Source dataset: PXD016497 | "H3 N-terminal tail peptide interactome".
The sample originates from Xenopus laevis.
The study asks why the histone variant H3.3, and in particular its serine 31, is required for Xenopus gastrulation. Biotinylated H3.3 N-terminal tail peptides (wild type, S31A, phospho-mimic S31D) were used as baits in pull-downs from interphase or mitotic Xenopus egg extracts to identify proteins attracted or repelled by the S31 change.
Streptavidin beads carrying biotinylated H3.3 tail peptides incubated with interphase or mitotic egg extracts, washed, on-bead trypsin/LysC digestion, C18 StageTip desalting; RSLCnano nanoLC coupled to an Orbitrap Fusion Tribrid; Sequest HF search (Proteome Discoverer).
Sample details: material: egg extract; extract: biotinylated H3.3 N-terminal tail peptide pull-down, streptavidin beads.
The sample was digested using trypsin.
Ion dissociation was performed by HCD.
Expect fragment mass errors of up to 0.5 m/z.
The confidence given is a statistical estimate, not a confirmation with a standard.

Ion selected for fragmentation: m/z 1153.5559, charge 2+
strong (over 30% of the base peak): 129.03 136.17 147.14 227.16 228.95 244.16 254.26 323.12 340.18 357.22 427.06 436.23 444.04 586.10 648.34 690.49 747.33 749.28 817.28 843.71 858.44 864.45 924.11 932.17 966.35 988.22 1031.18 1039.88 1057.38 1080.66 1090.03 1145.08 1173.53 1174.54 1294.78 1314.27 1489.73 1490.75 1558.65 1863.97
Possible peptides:
* NNQSPEFSTKPIVDYYFEK	0.99
Modifications: none
Bonds covered: 9 of 18
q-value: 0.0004
Protein match: Copine-3 (cpne1.S, Q6INK1)
Position in protein: 52-70
Protein's organism: Xenopus laevis
Stretches of unproven order: P5-F7, S8-K10, P11-V13, Y16-E18
Annotation:
m/z 147.14: y1 +K
m/z 586.10: y4 +YFE
m/z 749.28: y5 +Y
m/z 864.45: y6 +D
m/z 1173.53: y9 +PIV
m/z 1489.73: y12 +STK
m/z 932.17: y15++ +PEF
m/z 228.95: b2 +NN
m/z 357.22: b3 +Q
m/z 444.04: b4 +S
m/z 817.28: b7 +PEF
m/z 1080.66: b18++
m/z 129.03: y1-H2O
m/z 340.18: b3-NH3
m/z 427.06: b4-NH3
m/z 136.17: imm. Y
m/z 1174.54: y9 isotope